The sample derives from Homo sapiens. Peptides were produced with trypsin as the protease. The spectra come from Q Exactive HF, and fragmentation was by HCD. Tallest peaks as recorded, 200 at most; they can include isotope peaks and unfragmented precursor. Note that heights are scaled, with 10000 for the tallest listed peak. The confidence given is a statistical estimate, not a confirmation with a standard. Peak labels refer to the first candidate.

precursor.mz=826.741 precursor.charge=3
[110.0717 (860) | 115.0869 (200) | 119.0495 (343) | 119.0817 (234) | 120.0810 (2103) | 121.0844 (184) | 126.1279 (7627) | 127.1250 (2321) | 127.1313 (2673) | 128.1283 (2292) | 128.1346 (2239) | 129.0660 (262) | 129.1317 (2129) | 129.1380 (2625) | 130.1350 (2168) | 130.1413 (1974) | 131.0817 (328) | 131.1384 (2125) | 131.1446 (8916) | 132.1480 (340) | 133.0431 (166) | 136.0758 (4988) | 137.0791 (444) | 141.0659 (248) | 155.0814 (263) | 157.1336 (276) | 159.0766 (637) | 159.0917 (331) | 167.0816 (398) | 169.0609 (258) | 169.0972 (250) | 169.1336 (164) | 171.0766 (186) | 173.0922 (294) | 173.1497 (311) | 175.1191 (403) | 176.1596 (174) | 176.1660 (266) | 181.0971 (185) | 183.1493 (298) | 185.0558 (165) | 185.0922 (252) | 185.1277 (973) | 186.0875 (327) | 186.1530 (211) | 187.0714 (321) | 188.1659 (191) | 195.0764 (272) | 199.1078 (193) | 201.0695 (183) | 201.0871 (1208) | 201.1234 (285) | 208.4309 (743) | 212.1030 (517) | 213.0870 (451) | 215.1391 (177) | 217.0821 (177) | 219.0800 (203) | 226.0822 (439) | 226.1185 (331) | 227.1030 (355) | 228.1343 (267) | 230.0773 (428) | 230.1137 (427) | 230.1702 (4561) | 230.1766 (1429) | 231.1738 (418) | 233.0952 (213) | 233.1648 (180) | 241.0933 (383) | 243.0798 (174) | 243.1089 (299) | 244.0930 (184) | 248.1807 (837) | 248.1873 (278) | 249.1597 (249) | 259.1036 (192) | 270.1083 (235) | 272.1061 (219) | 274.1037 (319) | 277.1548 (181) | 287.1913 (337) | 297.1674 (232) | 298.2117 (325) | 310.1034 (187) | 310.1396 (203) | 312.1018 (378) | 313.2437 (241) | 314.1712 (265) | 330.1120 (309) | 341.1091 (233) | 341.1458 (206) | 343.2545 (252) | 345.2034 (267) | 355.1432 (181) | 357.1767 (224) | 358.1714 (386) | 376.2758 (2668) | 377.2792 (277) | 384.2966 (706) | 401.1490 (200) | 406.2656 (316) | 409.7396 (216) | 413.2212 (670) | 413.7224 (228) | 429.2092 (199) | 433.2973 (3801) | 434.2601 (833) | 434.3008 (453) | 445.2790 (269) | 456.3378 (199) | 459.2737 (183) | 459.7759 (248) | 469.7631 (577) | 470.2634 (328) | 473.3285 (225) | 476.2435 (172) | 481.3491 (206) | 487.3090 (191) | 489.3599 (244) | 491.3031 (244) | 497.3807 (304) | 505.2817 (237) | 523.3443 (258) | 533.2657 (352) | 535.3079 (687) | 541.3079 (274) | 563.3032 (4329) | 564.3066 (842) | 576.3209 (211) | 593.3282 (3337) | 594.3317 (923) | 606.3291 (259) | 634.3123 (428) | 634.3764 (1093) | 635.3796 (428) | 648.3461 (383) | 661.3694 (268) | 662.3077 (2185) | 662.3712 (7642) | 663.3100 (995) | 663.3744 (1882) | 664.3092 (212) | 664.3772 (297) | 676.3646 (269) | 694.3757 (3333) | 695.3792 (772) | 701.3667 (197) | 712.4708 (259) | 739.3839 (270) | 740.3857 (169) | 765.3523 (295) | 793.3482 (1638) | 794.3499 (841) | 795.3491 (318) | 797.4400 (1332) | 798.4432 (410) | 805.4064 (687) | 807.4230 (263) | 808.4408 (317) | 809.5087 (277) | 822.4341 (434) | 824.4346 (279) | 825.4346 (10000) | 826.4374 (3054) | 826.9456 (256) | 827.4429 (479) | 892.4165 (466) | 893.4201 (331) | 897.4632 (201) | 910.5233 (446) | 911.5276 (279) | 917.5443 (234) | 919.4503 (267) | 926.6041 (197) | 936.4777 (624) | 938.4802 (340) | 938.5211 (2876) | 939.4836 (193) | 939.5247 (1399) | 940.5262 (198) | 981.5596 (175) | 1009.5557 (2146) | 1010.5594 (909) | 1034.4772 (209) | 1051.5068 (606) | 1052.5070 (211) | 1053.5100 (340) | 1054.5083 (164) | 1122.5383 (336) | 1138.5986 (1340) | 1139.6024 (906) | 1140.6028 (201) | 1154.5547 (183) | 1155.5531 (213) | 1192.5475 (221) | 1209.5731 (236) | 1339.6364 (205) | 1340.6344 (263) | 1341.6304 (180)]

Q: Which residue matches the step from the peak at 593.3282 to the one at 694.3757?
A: It works out to 101.0475, which fits threonine (T) (residue mass 101.0477).

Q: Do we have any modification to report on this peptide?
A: Yes, this peptide carries a TMT 6/10/11-plex tag on the N-terminus, carbamidomethylation on C16 and a TMT 6/10/11-plex tag on K18.

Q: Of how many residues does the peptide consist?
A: Peptide length = 18 residues.

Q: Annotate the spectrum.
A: 376.28 [y1], 433.30 [y2], 593.33 [y3], 297.17 [y3(2+)], 694.38 [y4], 822.43 [y5], 936.48 [y6], 1051.51 [y7], 1122.54 [y8], 1209.57 [y9], 287.19 [b1], 434.26 [b2], 563.30 [b3], 662.37 [b4], 938.52 [b6], 1009.56 [b7], 1138.60 [b8], 676.36 [y4-H2O], 805.41 [y5-NH3], 919.45 [y6-NH3], 1034.48 [y7-NH3], 1192.55 [y9-NH3], 807.42 [b5-H2O], 406.27 [a2], 535.31 [a3], 634.38 [a4], 910.52 [a6], 981.56 [a7], 131.08 [internal SA-CO], 141.07 [internal SA-H2O], 157.13 [internal LA-CO], 159.08 [internal SA], 173.09 [internal AE-CO], 185.13 [internal LA], 187.07 [internal AD], 201.07 [internal MS-H2O], 201.09 [internal AE], 212.10 [internal QT-H2O], 219.08 [internal MS], 230.08 [internal DN], 230.11 [internal QT], 243.11 [internal NQ], 249.16 [internal YL-CO], 274.10 [internal SAD], 277.15 [internal YL], 314.17 [internal LAE], 120.08 [imm. F], 133.04 [imm. C(cam)], 136.08 [imm. Y], 230.17 [whole tag], 126.13 [tag reporter], 127.13 [tag reporter], 127.13 [tag reporter], 128.13 [tag reporter], 128.13 [tag reporter], 129.13 [tag reporter], 129.14 [tag reporter], 130.14 [tag reporter], 130.14 [tag reporter], 131.14 [tag reporter], 131.14 [tag reporter], 121.08 [imm. F M+1], 132.15 [tag reporter M+1], 137.08 [imm. Y M+1], 231.17 [whole tag M+1], 377.28 [y1 M+1], 434.30 [y2 M+1], 564.31 [b3 M+1], 594.33 [y3 M+1], 635.38 [a4 M+1], 663.37 [b4 M+1], 664.38 [b4 M+2], 695.38 [y4 M+1], 911.53 [a6 M+1], 939.52 [b6 M+1], 940.53 [b6 M+2], 1010.56 [b7 M+1], 1052.51 [y7 M+1], 1139.60 [b8 M+1], 1140.60 [b8 M+2]

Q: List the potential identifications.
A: [+229.1629]-GFEVYLAEMSADNQTC[+57.0215]GK[+229.1629]
ID confidence: confident

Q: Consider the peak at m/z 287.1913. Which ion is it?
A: You are looking at b1 at m/z 287.1913, which corresponds to the first residue (G), charge 1+.

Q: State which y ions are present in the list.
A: y1, y2, y3, y4, y5, y6, y7, y8 and y9.

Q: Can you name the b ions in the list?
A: b1, b2, b3, b4, b6, b7 and b8.